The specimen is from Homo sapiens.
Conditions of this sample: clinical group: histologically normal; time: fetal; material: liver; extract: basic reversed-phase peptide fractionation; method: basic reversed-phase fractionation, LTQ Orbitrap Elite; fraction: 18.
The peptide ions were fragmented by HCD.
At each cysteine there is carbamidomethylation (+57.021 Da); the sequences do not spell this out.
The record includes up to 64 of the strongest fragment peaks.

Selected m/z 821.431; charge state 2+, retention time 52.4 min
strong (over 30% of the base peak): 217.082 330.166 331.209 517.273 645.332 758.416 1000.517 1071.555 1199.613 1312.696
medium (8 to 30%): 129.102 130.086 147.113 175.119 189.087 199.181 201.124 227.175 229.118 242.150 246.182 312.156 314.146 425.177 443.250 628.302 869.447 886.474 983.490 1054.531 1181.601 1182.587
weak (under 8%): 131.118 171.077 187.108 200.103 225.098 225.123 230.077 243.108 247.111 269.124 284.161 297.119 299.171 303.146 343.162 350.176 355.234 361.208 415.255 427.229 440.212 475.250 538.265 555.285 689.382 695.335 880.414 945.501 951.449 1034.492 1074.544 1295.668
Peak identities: {"y1": 175.119, "a2": 189.087, "internal IL-CO": 199.181, "internal QA": 200.103, "b2": 217.082, "internal IL": 227.175, "internal LQ": 242.150, "internal NQ": 243.108, "internal LQG": 299.171, "b3-H2O": 312.156, "internal QAN": 314.146, "b3": 330.166, "y3": 331.209, "internal GEGV": 343.162, "internal ILQ": 355.234, "a4": 415.255, "internal LQAN": 427.229, "b4": 443.250, "y5": 517.273, "y6-NH3": 628.302, "y6": 645.332, "y7": 758.416, "y8-NH3": 869.447, "y8": 886.474, "y9-NH3": 983.490, "y9": 1000.517, "y10-NH3": 1054.531, "y10": 1071.555, "y11-H2O": 1181.601, "y11-NH3": 1182.587, "y11": 1199.613, "y12-NH3": 1295.668, "y12": 1312.696}
Best hit: SEILQANQLQGEGVR (confidence 99%)
Modified residues: none
Calculated monoisotopic mass: 1640.8482 Da
Share of listed intensity explained: 80%
Bond coverage: 11 of 14
Order not fixed by the main ion series: S1-E2, G11-E12, G13-V14